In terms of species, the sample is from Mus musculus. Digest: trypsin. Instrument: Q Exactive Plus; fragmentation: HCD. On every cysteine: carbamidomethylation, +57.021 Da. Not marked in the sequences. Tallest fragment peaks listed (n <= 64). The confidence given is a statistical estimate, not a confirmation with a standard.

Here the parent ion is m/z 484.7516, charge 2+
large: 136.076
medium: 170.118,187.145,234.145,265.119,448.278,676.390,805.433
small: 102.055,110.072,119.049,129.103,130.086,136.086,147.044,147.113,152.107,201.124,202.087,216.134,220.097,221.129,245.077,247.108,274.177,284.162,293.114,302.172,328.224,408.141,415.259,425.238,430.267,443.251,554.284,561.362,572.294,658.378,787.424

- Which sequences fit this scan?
  1. YEDIK(hib)SK (good, 90%)

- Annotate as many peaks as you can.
  102.055: E immonium
129.103: y1-H2O
130.086: y1-NH3
136.076: Y immonium
147.113: y1
216.134: y2-H2O
234.145: y2
245.077: internal-ED
265.119: a2
274.177: internal-K(hib)S-CO
284.162: internal-K(hib)S-H2O
293.114: b2
302.172: internal-K(hib)S
328.224: internal-IK(hib)
408.141: b3
415.259: internal-IK(hib)S
430.267: y3-H2O
443.251: internal-DIK(hib)
448.278: y3
561.362: y4
572.294: internal-EDIK(hib)
658.378: y5-H2O
676.390: y5
787.424: y6-H2O
805.433: y6